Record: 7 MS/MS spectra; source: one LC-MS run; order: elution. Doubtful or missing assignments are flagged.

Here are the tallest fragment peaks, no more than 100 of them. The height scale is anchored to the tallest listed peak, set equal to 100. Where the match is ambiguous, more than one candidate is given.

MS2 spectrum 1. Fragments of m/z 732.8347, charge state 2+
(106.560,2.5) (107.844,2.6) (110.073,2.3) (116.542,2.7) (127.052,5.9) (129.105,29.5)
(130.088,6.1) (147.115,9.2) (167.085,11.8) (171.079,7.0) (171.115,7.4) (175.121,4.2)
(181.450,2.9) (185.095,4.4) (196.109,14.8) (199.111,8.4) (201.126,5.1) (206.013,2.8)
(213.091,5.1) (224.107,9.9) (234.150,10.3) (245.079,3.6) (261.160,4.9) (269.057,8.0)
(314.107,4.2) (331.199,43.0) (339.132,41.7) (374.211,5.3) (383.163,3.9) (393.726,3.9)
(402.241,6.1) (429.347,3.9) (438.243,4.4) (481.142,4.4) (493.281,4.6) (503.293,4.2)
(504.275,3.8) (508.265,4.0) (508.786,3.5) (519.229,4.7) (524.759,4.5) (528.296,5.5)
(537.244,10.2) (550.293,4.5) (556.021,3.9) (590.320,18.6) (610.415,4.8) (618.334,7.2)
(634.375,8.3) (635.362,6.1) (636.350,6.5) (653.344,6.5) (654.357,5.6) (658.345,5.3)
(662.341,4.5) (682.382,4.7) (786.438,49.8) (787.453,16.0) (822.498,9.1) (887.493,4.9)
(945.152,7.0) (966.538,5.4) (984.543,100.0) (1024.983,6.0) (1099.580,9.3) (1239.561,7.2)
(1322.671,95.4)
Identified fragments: y1-H2O = 129.105; y1-NH3 = 130.088; y1 = 147.115; b2-H3PO4 = 171.079; y2 = 234.150; b2 = 269.057; y3 = 331.199; b4-H3PO4 = 383.163; y8++ = 393.726; y4 = 402.241; b4 = 481.142; y5 = 503.293; y11++ = 550.293; y6 = 590.320; y8 = 786.438; y9 = 887.493; y10-H2O = 966.538; y10 = 984.543; y11 = 1099.580
What it could be:
1. TS[Phospho]PDPTPVSTAPSK: medium
2. T[Phospho]SPDPTPVSTAPSK: very low
Localization is not certain.
Neutral mass: 1463.655 Da

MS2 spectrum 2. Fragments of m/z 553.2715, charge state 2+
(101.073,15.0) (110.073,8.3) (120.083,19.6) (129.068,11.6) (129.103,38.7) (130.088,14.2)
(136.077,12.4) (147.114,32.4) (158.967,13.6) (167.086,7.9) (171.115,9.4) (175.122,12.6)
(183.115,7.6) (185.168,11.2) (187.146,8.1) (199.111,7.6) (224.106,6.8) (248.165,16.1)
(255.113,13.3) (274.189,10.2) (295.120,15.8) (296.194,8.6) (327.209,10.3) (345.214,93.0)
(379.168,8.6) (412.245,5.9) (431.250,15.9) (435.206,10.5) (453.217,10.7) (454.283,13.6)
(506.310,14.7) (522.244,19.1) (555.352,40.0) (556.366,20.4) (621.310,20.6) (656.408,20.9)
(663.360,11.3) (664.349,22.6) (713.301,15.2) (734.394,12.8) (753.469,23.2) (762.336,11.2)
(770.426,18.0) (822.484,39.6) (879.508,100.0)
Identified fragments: a2 = 101.073; b2 = 129.068; y1-H2O = 129.103; y1-NH3 = 130.088; y1 = 147.114; internal PT-CO = 171.115; internal PT = 199.111; y2 = 248.165; b4-H3PO4 = 255.113; y3-H2O = 327.209; y3 = 345.214; b6-H3PO4 = 453.217; y5 = 555.352; y6 = 656.408; b8-H3PO4 = 663.360; y7 = 753.469; y8-H3PO4 = 822.484; y9-H3PO4 = 879.508
What it could be:
1. GAGS[Phospho]PTPLPTK: high
Theoretical neutral mass: 1104.5216 Da; Share of listed intensity explained: 59%; Bond coverage: 7 of 10; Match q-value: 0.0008; Neutral mass: 1104.528 Da

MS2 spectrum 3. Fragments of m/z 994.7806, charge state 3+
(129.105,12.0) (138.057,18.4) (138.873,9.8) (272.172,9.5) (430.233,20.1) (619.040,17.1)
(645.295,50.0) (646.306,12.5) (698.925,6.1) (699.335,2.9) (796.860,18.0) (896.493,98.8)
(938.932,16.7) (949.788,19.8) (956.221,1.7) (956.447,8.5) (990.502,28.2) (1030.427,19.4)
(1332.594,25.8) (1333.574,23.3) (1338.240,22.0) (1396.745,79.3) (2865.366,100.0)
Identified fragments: y1-H2O = 129.105; y4 = 430.233; b5 = 645.295; y6 = 646.306; y9 = 990.502; b8 = 1030.427; y13 = 1396.745
What it could be:
1. TREEEPC[Carbamidomethyl]QQSSSS[Phospho]PPLVTDKESPGEK: very low
2. TREEEPC[Carbamidomethyl]QQS[Phospho]SSSPPLVTDKESPGEK: very low
3. TREEEPC[Carbamidomethyl]QQSS[Phospho]SSPPLVTDKESPGEK: very low
Localization is not certain.
Neutral mass: 2981.320 Da

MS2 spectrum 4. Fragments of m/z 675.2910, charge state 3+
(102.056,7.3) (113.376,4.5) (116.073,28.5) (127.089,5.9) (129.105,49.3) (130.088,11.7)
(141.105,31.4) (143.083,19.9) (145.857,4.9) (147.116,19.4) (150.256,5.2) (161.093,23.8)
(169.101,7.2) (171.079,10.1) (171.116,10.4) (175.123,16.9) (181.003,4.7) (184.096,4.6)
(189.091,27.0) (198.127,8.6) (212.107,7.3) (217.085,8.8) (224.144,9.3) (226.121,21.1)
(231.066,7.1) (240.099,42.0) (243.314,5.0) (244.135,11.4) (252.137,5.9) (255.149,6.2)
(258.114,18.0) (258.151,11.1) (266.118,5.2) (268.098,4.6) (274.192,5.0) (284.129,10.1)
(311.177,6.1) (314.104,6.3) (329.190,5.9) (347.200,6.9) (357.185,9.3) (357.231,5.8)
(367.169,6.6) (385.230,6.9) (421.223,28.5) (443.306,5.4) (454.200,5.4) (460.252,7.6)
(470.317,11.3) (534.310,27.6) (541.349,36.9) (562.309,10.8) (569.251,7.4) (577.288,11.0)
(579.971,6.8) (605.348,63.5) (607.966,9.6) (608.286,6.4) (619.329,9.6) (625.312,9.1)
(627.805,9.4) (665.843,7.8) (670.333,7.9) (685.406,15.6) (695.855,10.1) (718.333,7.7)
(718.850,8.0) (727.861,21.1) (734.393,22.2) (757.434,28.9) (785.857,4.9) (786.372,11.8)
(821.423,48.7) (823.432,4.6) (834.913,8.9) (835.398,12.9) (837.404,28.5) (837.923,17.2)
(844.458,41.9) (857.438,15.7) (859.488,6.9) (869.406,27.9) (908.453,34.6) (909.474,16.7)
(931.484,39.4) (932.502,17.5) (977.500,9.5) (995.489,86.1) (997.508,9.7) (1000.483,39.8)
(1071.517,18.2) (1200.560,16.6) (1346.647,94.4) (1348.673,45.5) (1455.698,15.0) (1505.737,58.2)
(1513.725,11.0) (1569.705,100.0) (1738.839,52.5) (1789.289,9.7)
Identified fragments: imm(E) = 102.056; a2 = 161.093; b2-H2O = 171.079; y1 = 175.123; b2 = 189.091; y2 = 274.192; y3 = 421.223; y4 = 534.310; y5-CH4SO = 541.349; y5 = 605.348; y12++ = 670.333; y13-H2O++ = 718.850; y6 = 734.393; y7 = 821.423; y8-CH4SO = 844.458; y16-H3PO4++ = 869.406; y8 = 908.453; y9-CH4SO = 931.484; y9 = 995.489; y14 = 1569.705
What it could be:
1. STS[Phospho]VDDTDKSSSEAIM[Oxidation]VR: fairly high
Theoretical neutral mass: 2022.8453 Da; Share of listed intensity explained: 36%; Bond coverage: 12 of 17; Neutral mass: 2022.851 Da

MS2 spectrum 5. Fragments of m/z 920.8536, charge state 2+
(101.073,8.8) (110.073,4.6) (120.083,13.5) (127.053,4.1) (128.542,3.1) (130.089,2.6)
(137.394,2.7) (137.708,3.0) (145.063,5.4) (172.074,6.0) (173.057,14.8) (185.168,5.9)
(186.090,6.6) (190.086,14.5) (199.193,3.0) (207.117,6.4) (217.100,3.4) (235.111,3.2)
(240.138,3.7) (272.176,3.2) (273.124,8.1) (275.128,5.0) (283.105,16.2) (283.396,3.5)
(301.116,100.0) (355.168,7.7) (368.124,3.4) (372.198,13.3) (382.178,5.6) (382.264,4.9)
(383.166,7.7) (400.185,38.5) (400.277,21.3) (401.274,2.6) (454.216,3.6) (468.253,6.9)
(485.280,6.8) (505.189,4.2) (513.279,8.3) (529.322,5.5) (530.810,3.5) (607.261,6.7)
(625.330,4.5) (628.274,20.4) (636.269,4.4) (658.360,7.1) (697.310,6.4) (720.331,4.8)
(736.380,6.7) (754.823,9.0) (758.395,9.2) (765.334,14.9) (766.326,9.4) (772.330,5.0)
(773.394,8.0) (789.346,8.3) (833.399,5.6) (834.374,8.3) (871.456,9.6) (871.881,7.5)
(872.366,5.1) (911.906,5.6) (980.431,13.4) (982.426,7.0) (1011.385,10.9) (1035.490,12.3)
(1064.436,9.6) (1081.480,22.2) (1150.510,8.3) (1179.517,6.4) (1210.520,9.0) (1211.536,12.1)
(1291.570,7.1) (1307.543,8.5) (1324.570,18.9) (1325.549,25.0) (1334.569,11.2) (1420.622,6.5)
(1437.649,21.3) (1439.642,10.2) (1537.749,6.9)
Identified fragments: imm(F) = 120.083; y1-NH3 = 130.089; a2 = 207.117; b2-H2O = 217.100; b2 = 235.111; y3-H2O = 382.264; y3 = 400.277; y4 = 529.322; y5 = 658.360; y13-H3PO4++ = 754.823; y6 = 773.394; parent-H3PO4++ = 871.881; y8 = 1035.490; y9 = 1150.510; y11-H3PO4 = 1334.569
What it could be:
1. FSSSDS[Phospho]DFDDEEPRK: low
2. FSSS[Phospho]DSDFDDEEPRK: very low
3. FSS[Phospho]SDSDFDDEEPRK: very low
Localization is not certain.
Neutral mass: 1839.693 Da

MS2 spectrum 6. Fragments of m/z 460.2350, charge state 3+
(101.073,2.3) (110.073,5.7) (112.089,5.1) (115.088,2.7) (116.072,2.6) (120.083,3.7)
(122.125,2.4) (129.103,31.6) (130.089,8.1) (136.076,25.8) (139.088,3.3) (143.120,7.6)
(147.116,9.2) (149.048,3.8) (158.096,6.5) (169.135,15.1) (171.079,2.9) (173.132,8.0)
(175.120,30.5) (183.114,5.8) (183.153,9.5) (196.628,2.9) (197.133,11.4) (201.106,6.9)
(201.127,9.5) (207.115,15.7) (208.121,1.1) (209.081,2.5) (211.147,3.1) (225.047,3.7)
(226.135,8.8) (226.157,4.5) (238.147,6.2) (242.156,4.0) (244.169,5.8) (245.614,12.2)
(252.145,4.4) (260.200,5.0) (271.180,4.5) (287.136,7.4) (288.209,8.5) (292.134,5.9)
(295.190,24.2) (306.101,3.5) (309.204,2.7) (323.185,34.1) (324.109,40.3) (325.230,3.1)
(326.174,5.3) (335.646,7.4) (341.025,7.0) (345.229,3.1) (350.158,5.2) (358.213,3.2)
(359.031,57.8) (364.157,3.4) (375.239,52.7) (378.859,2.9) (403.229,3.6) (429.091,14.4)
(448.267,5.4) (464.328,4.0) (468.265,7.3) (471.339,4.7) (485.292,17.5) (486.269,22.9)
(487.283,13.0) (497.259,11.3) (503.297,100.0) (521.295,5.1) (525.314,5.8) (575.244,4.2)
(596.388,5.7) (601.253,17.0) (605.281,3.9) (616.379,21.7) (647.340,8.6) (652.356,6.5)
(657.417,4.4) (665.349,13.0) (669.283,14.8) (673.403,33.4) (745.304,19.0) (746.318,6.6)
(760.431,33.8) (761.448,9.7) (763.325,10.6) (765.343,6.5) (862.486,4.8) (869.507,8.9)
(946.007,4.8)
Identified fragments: imm(Q) = 101.073; imm(R-NH3) = 112.089; y1-NH3 = 158.096; y1 = 175.120; b2-H3PO4 = 226.135; y2-NH3 = 271.180; y2 = 288.209; b2-H2O = 306.101; b3-H3PO4 = 323.185; b2 = 324.109; y3-NH3 = 358.213; y3 = 375.239; y4-H2O = 485.292; y4-NH3 = 486.269; b10-H3PO4++ = 497.259; y4 = 503.297; b5-H3PO4 = 521.295; b5-H2O = 601.253; y5 = 616.379; b7-H3PO4 = 665.349; y6 = 673.403; b7-H2O = 745.304; y7 = 760.431; b7 = 763.325
What it could be:
1. RS[Phospho]PPTSGLQSLR: high
Theoretical neutral mass: 1377.6766 Da; Share of listed intensity explained: 49%; Bond coverage: 8 of 11; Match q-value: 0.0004; Neutral mass: 1377.683 Da

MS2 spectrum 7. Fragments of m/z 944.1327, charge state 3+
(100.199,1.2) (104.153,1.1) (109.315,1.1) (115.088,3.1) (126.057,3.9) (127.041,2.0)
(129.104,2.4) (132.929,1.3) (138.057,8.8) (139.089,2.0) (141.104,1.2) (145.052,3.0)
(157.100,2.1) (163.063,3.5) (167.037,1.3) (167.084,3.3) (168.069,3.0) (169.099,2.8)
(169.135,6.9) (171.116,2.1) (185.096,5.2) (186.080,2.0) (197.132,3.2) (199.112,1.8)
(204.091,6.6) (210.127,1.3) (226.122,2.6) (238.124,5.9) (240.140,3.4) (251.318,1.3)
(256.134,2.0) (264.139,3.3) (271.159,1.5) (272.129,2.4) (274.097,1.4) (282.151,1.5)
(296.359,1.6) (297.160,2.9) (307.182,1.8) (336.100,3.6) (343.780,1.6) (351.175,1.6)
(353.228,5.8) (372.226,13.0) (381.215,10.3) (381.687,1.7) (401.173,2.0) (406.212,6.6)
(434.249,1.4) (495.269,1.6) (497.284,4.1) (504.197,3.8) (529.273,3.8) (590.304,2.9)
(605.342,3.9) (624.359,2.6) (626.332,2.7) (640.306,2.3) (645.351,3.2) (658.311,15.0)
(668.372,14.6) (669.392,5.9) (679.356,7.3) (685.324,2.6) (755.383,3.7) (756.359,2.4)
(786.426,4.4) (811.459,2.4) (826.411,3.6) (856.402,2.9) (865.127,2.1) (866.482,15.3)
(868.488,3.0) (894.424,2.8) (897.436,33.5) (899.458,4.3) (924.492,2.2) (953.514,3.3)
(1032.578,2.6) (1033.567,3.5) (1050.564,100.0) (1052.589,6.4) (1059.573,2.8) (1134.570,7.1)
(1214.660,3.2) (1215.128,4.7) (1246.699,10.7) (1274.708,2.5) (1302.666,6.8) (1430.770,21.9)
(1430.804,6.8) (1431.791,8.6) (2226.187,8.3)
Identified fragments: a2 = 115.088; y1-H2O = 129.104; internal PA-CO = 141.104; internal PS-CO = 157.100; internal PS-H2O = 167.084; internal PA = 169.099; internal PV-CO = 169.135; internal PT-CO = 171.116; internal PS = 185.096; internal PV = 197.132; internal PT = 199.112; internal QP = 226.122; b5-H2O++ = 256.134; b3 = 272.129; internal PAQ = 297.160; internal PAS[Phospho] = 336.100; y3 = 372.226; internal PSPV = 381.215; b4 = 401.173; b5 = 529.273; b6-H2O = 640.306; b6 = 658.311; y6 = 668.372; b8 = 826.411; y8 = 866.482; b9 = 897.436; y9 = 953.514; y10-H2O = 1032.578; y10 = 1050.564; b12-H3PO4 = 1134.570; y12 = 1246.699; b14-H3PO4 = 1302.666; y14 = 1430.770
What it could be:
1. AAEEKEPAAPAS[Phospho]PAPSPVPSPTPAQPQK: fairly high
Theoretical neutral mass: 2829.3586 Da; Share of listed intensity explained: 61%; Bond coverage: 13 of 27; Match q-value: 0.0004; Neutral mass: 2829.376 Da

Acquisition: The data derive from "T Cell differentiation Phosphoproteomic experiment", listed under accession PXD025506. Sample from Mus musculus. Recorded for this sample: strain: D10.G4.1 T cell line; material: CD4+ T cells; time: 10 min; medium: RPMI 1640 with 10% fetal bovine serum and IL-2; extract: Fe-NTA phosphopeptide enrichment of tryptic digest. Cleavage enzyme: trypsin. The peptides were measured on Q Exactive HF.